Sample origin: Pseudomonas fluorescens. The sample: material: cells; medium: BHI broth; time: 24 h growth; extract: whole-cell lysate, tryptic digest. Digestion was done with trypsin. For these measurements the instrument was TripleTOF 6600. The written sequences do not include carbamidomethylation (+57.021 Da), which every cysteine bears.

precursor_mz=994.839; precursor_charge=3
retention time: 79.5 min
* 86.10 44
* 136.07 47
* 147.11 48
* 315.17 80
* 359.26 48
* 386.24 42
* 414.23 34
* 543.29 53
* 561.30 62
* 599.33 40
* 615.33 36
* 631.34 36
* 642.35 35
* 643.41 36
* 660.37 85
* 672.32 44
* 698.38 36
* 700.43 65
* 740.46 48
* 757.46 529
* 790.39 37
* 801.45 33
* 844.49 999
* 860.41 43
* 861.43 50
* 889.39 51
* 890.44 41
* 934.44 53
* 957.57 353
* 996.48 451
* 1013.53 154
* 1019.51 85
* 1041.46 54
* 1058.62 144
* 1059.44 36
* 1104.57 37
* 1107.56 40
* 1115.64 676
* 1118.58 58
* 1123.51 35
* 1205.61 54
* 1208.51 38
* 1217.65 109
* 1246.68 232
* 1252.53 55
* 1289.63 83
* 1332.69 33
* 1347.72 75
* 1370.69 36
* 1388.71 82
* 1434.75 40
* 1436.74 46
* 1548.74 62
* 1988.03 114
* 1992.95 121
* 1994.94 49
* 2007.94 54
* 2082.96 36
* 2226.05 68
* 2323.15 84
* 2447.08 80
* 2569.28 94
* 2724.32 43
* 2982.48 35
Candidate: VSAGVFVGKGSDLGGGCSTMGTLSGGGNIVIK
Estimated confidence: near certain
Mods: only the fixed ones | Chemical formula: C126H212N36O43S2 | Cleavages seen: 18 of 31 | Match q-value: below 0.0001 | Observed mass: 2981.495 Da | Residues the ladder does not order: V1-G4, G8-D12, G27-I29, V30-K32
Assignments:
844.49,y9
1115.64,y12
757.46,y8
957.57,y10
1246.68,y13
1058.62,y11
1217.65,b13
2569.28,y27
660.37,b7
2323.15,y25
1388.71,b16
315.17,b4
1347.72,y14
2226.05,b24
700.43,y7
1548.74,b17
561.30,b6
2007.94,b22-H2O
543.29,b6-H2O
934.44,b20^2+
359.26,y3
86.10,immonium L/I
860.41,b19-NH3^2+
386.24,a5
1434.75,y15
1104.57,b12
1370.69,b16-H2O
615.33,y13-NH3^2+
643.41,y6
2982.48,prec
414.23,b5